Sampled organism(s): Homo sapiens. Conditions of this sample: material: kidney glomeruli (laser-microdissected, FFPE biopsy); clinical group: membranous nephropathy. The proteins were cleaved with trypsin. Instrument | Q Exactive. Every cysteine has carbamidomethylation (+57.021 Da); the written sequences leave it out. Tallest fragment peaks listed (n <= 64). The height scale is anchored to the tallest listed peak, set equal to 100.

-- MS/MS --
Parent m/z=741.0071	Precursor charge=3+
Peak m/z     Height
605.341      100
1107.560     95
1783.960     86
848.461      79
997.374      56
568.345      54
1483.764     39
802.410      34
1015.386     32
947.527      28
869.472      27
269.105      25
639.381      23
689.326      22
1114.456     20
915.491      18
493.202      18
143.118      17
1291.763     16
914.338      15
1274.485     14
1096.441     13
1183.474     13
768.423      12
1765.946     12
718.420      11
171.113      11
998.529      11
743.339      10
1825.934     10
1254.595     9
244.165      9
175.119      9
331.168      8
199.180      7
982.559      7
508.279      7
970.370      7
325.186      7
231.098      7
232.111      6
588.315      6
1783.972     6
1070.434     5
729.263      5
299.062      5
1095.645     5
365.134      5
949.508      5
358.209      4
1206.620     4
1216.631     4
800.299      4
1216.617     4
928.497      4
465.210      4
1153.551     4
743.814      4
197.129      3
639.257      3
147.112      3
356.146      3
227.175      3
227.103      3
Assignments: no ion series assigned
Candidates: none found
Measured neutral mass: 2219.999 Da